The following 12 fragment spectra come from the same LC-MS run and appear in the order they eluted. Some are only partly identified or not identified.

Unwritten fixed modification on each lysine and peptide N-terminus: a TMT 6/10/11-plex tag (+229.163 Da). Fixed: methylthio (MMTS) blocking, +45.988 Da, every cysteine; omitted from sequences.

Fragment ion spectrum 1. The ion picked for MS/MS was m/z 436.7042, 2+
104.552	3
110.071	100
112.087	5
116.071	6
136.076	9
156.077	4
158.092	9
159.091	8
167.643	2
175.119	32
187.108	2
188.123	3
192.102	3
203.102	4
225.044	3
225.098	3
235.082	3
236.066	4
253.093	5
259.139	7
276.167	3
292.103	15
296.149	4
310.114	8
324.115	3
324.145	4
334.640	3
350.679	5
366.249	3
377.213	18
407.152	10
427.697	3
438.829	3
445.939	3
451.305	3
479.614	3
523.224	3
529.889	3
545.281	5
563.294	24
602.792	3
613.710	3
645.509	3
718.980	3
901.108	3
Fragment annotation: no ion series assigned
First choice: no peptide assigned
Observed mass: 871.394 Da

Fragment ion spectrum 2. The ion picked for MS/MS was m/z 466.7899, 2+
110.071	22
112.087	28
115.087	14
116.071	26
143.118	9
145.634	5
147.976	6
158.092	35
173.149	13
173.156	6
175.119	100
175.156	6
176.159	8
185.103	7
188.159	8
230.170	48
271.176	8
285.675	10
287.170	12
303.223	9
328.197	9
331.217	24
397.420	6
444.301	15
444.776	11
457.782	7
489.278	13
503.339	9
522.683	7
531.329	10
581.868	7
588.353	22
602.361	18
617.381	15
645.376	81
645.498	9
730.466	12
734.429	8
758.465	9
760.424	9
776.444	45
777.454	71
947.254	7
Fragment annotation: 175.119 y1, 489.278 y5, 602.361 y6, 331.217 b1, 444.301 b2, 531.329 b3, 588.353 b4, 645.376 b5, 758.465 b6, 158.092 y1-17, 271.176 y2-17, 328.197 y3-17, 303.223 a1, 503.339 a3, 617.381 a5, 730.466 a6, 457.782 parent-18^2, 112.087 imm R-17, 230.170 whole tag
First choice: TLSGGIR
P(correct): 85%
Next best: n/a
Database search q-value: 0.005; Protein: Guanylate binding protein 1 (GBP1, G1TDB6); Observed mass: 931.565 Da

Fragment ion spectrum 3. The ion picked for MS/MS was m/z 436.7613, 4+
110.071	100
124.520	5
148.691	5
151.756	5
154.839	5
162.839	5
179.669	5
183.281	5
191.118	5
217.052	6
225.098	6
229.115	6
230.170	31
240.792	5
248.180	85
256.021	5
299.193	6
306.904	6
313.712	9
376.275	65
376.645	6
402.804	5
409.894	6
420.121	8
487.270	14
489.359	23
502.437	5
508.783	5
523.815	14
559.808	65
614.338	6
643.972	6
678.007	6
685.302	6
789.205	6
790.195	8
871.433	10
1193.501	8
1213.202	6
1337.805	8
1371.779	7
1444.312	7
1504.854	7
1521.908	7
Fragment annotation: no ion series assigned
First choice: unidentified
Observed mass: 1743.016 Da

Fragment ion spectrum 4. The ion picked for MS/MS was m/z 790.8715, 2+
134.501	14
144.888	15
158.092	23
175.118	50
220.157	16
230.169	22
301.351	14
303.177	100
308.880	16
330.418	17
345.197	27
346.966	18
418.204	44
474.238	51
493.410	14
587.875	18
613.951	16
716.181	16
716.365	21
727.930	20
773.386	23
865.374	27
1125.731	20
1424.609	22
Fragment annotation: 175.118 y1, 303.177 y3, 418.204 y4, 865.374 y8, 345.197 b1, 474.238 b2, 716.365 b4, 773.386 b5, 158.092 y1-17, 230.169 whole tag
First choice: DELEGFQDDAGR
P(correct): 90%
Next best: n/a
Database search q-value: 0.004; Protein: Formin homology 2 domain containing 3 (FHOD3, G1SDW2); Observed mass: 1579.728 Da

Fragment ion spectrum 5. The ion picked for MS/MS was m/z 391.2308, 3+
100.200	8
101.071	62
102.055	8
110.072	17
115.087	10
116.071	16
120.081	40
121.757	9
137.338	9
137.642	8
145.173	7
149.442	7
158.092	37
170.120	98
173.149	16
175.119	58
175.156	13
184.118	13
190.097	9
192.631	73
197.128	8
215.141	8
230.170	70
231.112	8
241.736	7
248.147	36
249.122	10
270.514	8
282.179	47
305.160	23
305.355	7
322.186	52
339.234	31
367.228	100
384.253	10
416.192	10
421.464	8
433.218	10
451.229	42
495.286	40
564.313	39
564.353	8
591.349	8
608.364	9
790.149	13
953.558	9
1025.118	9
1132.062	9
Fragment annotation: 175.119 y1, 322.186 y2, 451.229 y3, 564.313 y4, 367.228 b1, 184.118 b1^2, 495.286 b2, 248.147 b2^2, 608.364 b3, 158.092 y1-17, 305.160 y2-17, 433.218 y3-18, 591.349 b3-17, 339.234 a1, 101.071 imm Q, 102.055 imm E, 110.072 imm H, 120.081 imm F, 230.170 whole tag
First choice: HQLIEFR
P(correct): 90%
Next best: n/a
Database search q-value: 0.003; Protein: Clathrin heavy chain (CLTCL1, G1SF26); Observed mass: 1170.671 Da

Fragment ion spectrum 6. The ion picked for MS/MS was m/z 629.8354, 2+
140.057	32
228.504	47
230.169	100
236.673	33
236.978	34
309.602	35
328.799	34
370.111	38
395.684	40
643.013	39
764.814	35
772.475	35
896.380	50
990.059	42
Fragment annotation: no ion series assigned
First choice: unidentified
Observed mass: 1257.656 Da

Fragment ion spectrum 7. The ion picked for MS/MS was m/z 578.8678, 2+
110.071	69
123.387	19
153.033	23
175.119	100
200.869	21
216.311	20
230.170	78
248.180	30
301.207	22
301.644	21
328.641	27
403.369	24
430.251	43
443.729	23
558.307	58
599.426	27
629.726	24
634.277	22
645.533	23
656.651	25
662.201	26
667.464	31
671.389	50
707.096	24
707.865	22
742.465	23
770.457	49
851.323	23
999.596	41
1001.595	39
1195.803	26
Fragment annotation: 175.119 y1, 599.426 y5, 301.207 b1, 430.251 b2, 558.307 b3, 671.389 b4, 770.457 b5, 742.465 a5, 230.170 whole tag
First choice: AEQLVLVR
P(correct): 90%
Next best: n/a
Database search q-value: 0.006; Protein: Nectin cell adhesion molecule 2 (NECTIN2, G1TEJ1); Observed mass: 1155.721 Da

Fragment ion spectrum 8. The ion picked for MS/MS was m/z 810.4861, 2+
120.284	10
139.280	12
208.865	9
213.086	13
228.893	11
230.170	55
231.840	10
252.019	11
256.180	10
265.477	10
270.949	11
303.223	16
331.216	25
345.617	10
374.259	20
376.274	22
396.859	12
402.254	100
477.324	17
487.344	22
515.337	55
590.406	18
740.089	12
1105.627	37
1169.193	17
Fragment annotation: 376.274 y1, 477.324 y2, 590.406 y3, 1105.627 y8, 331.216 b1, 402.254 b2, 515.337 b3, 303.223 a1, 374.259 a2, 487.344 a3, 230.170 whole tag
First choice: TAIPTSTELTK
P(correct): 90%
Next best: n/a
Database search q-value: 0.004; Protein: A-kinase anchoring protein 12 (AKAP12, A0A5F9D6Z9); Observed mass: 1618.958 Da

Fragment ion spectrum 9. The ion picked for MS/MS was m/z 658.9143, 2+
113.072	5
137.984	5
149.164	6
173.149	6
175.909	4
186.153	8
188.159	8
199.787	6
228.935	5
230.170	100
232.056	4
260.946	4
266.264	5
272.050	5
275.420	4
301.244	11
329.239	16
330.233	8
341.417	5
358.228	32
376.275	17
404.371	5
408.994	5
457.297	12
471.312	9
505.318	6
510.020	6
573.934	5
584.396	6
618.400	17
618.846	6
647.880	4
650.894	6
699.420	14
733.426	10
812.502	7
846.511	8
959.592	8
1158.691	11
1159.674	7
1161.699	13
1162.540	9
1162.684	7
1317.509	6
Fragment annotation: 376.275 y1, 505.318 y2, 618.400 y3, 733.426 y4, 846.511 y5, 959.592 y6, 358.228 b1, 471.312 b2, 584.396 b3, 699.420 b4, 812.502 b5, 330.233 a1, 230.170 whole tag
First choice: QLLDLEK
P(correct): 95%
Next best: n/a
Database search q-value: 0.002; Observed mass: 1315.814 Da

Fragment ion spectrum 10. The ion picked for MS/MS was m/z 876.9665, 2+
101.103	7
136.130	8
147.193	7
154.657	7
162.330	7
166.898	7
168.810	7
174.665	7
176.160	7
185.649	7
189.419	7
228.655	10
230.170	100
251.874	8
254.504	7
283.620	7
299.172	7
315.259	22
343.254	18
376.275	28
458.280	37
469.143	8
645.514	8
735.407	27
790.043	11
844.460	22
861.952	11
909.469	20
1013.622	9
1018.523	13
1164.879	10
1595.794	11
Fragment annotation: 376.275 y1, 735.407 y4, 909.469 y6, 343.254 b1, 458.280 b2, 844.460 b6, 1018.523 b8, 315.259 a1, 230.170 whole tag
First choice: IDGTIDSSPCLK
P(correct): 75%
Next best: n/a
Observed mass: 1751.918 Da

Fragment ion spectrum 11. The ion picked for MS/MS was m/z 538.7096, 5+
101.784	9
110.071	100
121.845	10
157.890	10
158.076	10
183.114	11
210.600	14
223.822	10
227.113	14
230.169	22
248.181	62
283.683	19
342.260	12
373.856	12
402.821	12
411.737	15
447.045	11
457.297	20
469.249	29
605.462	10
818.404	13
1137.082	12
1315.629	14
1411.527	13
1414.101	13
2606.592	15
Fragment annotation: no ion series assigned
First choice: no confident match
Observed mass: 2688.512 Da

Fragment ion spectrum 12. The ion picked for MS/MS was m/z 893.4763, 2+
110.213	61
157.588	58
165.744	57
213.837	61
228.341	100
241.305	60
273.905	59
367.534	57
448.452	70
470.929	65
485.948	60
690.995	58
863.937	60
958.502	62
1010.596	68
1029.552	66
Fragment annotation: no ion series assigned
First choice: no peptide assigned
Observed mass: 1784.938 Da

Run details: The sample was obtained from Oryctolagus cuniculus. Conditions of this sample: strain: New Zealand White; material: left ventricular myocardium; tmt channels: daunorubicin-treated and saline control, 3 animals each. For digestion, trypsin was used. The mass spectrometer used was Q Exactive, with HCD as the fragmentation method.